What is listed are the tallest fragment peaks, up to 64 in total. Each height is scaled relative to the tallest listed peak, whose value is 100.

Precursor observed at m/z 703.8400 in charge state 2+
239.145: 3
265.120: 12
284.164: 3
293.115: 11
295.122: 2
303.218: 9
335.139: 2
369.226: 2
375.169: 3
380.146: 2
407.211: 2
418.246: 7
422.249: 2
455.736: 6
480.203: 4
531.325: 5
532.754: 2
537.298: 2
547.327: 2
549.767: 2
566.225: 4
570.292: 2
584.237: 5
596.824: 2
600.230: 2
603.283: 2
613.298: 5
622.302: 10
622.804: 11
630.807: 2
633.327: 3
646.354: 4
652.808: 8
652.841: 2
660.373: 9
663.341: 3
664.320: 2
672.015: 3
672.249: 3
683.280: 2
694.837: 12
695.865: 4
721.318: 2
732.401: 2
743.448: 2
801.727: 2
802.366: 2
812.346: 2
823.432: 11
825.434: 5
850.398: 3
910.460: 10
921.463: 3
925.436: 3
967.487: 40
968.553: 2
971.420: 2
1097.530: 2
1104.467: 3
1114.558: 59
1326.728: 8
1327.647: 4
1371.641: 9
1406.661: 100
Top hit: YEFGSYEIDKR, firm, 99%
Calculated mass: 1405.6514 Da | Precursor error: +10.0 ppm | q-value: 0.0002 | From protein: Histidine triad protein, putative (PBANKA_0611900, A0A509AH27) | Residues: 22-32 | Observed mass: 1405.665 Da
Fragment ions:
265.120: a2
293.115: b2
303.218: y2
380.146: SYE internal
418.246: y3
455.736: y7++
531.325: y4
566.225: b5-H2O
584.237: b5
613.298: y10-H2O++
622.302: y10++
622.804: y10++ isotope
660.373: y5
694.837: prec-H2O++
823.432: y6
910.460: y7
967.487: y8
971.420: b8-H2O
1097.530: y9-NH3
1104.467: b9
1114.558: y9
1406.661: prec

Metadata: Cleaved with trypsin. The instrument was timsTOF Pro.